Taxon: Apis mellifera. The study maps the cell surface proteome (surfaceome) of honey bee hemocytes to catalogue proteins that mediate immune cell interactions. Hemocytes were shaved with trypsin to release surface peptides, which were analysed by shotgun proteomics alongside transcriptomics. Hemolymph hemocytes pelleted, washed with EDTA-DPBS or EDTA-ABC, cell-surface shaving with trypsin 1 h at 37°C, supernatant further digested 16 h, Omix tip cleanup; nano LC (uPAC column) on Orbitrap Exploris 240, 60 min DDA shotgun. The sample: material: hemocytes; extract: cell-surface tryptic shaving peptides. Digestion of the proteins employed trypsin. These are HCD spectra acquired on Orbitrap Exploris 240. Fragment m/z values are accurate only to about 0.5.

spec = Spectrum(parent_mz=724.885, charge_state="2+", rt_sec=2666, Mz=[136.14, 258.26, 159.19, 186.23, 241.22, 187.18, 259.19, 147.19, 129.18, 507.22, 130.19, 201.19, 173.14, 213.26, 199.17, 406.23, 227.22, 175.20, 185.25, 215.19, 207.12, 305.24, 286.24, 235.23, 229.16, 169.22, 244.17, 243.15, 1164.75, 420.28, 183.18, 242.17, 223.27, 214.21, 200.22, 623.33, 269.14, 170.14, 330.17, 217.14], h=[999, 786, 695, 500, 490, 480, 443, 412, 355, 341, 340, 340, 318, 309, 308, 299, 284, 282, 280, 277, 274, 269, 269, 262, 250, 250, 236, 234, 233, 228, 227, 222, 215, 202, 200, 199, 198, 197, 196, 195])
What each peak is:
147.19 → y1 +K
305.24 → y3 +TG
406.23 → y4 +T
286.24 → b2 +WV
129.18 → y1-18
186.23 → y2-18
258.26 → a2
Proposed peptides:
- WVSILDIESTTGK: strong, 90%
Modifications: none
Calculated monoisotopic mass: 1447.7559 Da
Backbone bonds with an ion: 4 of 12
Protein match: Phosphatidylserine synthase (410330, A0A7M7IKQ0)
Protein positions: 271-283
Taxon: Apis mellifera
Precursor neutral mass: 1447.755 Da
Residues whose order the peaks leave open: W1-V2, S3-S9, T11-G12